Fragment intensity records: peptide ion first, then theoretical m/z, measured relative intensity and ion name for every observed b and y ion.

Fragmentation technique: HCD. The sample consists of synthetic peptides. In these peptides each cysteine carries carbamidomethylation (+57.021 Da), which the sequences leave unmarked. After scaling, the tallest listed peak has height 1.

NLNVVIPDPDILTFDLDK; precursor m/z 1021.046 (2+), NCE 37
147.11: 0.061 y1
228.13: 1.000 b2
262.14: 0.068 y2
342.18: 0.713 b3
375.22: 0.120 y3
441.25: 0.668 b4
490.25: 0.145 y4
540.31: 0.185 b5
637.32: 0.187 y5
653.40: 0.042 b6
738.37: 0.248 y6
851.45: 0.174 y7
964.53: 0.085 y8
1176.61: 0.336 y10
1388.69: 0.198 y12
1600.85: 0.031 y14

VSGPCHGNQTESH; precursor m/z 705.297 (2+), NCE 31
156.08: 0.832 y1
187.11: 0.039 b2
243.11: 0.633 y2
372.15: 0.098 y3
455.19: 0.051 y8^2
473.20: 0.144 y4
501.21: 0.018 b5
535.21: 0.057 y9^2
583.74: 0.332 y10^2
584.25: 0.204 b11^2
601.26: 0.051 y5
612.25: 1.000 y11^2
638.27: 0.220 b6
655.76: 0.746 y12^2
695.29: 0.058 b7
715.30: 0.052 y6
772.32: 0.333 y7
809.34: 0.050 b8
909.38: 0.243 y8
937.39: 0.111 b9
1038.44: 0.049 b10
1069.41: 0.064 y9
1166.46: 0.020 y10
1167.48: 0.269 b11
1223.49: 0.056 y11
1254.52: 0.264 b12

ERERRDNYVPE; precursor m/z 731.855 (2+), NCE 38
148.06: 0.020 y1
245.11: 1.000 y2
286.15: 0.172 b2
344.18: 0.048 y3
364.20: 0.196 b5^2
415.19: 0.112 b3
421.71: 0.161 b6^2
478.74: 0.078 b7^2
507.24: 0.020 y4
524.76: 0.051 y8^2
560.27: 0.222 b8^2
571.29: 0.085 b4
589.28: 0.097 y9^2
609.80: 0.217 b9^2
658.33: 0.176 b10^2
667.33: 0.462 y10^2
727.40: 0.046 b5
842.42: 0.021 b6
892.42: 0.071 y7
1048.52: 0.053 y8
1177.56: 0.036 y9